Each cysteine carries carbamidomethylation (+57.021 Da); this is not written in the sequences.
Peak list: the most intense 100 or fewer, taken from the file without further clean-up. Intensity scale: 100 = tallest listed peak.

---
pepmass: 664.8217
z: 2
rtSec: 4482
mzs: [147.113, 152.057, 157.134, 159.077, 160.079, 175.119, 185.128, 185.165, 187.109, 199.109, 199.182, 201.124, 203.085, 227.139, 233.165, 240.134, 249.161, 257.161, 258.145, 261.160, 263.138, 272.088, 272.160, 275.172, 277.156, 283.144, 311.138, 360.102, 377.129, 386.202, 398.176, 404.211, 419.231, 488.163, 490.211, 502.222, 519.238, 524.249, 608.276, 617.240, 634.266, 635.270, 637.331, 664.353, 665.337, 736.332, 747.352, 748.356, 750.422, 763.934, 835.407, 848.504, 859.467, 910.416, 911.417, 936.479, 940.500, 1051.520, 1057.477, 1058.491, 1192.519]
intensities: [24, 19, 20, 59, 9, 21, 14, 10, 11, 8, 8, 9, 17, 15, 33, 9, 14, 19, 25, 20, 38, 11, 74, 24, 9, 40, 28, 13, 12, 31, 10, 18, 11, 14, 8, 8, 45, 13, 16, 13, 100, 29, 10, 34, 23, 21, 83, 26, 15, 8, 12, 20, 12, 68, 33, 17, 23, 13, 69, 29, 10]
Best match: SAIFYLN(deam)DEQK
Probability correct: 98%
Alternative assignments: -
Elemental formula: C60H89N13O21
Precursor mass error: -0.6 ppm
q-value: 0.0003
From protein: Peptide methionine sulfoxide reductase MsrA (msrA, Q1LEK7)
Protein positions: 95-105
Taxon: Cupriavidus metallidurans
Precursor neutral mass: 1327.629 Da
Annotation:
ion	m/z
y5	634.266
y6	747.352
b3	272.160
y8	1057.477
y7	910.416
b2	159.077
y4	519.238
int FY-CO	283.144
int IF-CO	233.165
y7 M+1	911.417
y3-H2O	386.202
y5 M+1	635.270
int FY	311.138
y6 M+1	748.356
y2-NH3	258.145
y1	147.113
y2	275.172
int AI-CO	157.134
int IF	261.160
y2-H2O	257.161
y3	404.211
int AI	185.128
int YL-CO	249.161
int N(deam)DEQ	488.163
int N(deam)DE	360.102
y5-NH3	617.240
b4	419.231
int YL	277.156
b2 M+1	160.079
y4-NH3	502.222

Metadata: Species: Cupriavidus metallidurans CH34. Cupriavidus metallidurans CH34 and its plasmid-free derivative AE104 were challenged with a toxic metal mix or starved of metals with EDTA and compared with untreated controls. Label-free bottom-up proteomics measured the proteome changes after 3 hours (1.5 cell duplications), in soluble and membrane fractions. Recorded for this sample: medium: Tris-buffered mineral salt medium with sodium gluconate. Digestion was done with trypsin. The measurements used Orbitrap Exploris 480 as the mass spectrometer and HCD for fragmentation.